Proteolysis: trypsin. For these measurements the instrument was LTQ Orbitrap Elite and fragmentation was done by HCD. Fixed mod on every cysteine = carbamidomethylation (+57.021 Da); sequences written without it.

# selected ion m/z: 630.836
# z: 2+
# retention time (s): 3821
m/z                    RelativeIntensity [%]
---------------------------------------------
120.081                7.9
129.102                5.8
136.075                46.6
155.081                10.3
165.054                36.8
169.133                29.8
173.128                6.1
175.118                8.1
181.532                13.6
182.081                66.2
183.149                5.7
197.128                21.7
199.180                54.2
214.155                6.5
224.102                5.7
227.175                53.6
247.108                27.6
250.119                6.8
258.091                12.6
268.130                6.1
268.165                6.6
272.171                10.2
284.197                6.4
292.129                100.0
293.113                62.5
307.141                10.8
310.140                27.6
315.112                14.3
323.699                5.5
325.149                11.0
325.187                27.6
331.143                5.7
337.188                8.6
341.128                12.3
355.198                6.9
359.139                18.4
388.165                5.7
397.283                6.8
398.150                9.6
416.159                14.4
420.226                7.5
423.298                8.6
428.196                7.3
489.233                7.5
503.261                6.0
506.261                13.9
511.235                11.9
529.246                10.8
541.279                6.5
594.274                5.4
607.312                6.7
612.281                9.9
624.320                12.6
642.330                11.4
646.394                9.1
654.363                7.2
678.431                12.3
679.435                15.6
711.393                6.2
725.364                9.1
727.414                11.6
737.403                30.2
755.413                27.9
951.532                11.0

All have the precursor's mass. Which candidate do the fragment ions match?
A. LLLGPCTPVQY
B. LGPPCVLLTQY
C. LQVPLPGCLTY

LLLGPCTPVQY, candidate A. For the b and y ions, the match counts are 9 for A, 6 for B and 1 for C.

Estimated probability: 0.99
Marked peaks:
- y1 +Y, 182.08
- y2 +Q, 310.14
- y4 +PV, 506.26
- y5 +T, 607.31
- b2 +LL, 227.18
- b4 +LG, 397.28
- b6 +PC, 654.36
- b7 +T, 755.41
- b9 +PV, 951.53
- y2-H2O, 292.13
- y2-NH3, 293.11
- y4-NH3, 489.23
- b7-H2O, 737.40
- a2, 199.18
- a7, 727.41
- int(LGP), 268.17
- int(LLG), 284.20
- int(GPC), 315.11
- int(PVQ), 325.19
- int(PCT-H2O), 341.13
- int(PCT), 359.14
- int(GPCT), 416.16
- int(LGPC), 428.20
- imm(Y), 136.08